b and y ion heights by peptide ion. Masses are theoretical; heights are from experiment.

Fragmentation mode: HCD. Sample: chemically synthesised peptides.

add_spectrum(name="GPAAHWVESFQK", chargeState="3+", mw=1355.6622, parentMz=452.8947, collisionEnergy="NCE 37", mz=np.array([147.113, 155.081, 226.119, 275.171, 297.156, 422.240, 434.215, 509.272, 530.764, 566.283, 601.801, 620.294, 638.314, 719.362, 737.383, 923.462]), height=np.array([88, 89, 16, 48, 6, 49, 28, 86, 52, 19, 21, 56, 90, 10, 100, 92]), label=["y1", "b2", "b3", "y2", "b4", "y3", "b5", "y4", "y8++", "y9++", "y10++", "b6", "y5", "b7", "y6", "y7"])

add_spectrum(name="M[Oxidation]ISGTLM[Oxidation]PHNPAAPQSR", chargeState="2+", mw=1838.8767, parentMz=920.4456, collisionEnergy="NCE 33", mz=np.array([175.119, 261.127, 487.262, 506.228, 537.776, 611.293, 619.312, 726.389, 840.432, 1000.459, 1074.544, 1114.502, 1221.579]), height=np.array([8, 7, 63, 7, 7, 5, 4, 78, 26, 5, 100, 5, 6]), label=["y1", "b2", "y4", "b5", "y10++", "y11++", "b6", "y7", "y8", "b9", "y10", "b10", "y11"])

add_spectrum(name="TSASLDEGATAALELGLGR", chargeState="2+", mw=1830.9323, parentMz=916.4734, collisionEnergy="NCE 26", mz=np.array([175.119, 189.087, 232.140, 260.124, 345.224, 347.156, 402.246, 460.240, 515.330, 575.267, 644.373, 704.310, 757.457, 761.331, 786.915, 822.434, 828.494, 832.368, 899.531, 933.416, 1000.579, 1004.453, 1071.616, 1075.490, 1128.637, 1188.574, 1257.680, 1317.617, 1372.707, 1430.701, 1485.791, 1572.823]), height=np.array([3, 5, 27, 6, 11, 18, 53, 12, 35, 23, 44, 15, 45, 9, 10, 9, 67, 15, 59, 11, 88, 8, 33, 11, 100, 8, 40, 6, 68, 5, 12, 6]), label=["y1", "b2", "y2", "b3", "y3", "b4", "y4", "b5", "y5", "b6", "y6", "b7", "y7", "b8", "y16++", "y17++", "y8", "b9", "y9", "b10", "y10", "b11", "y11", "b12", "y12", "b13", "y13", "b14", "y14", "b15", "y15", "y16"])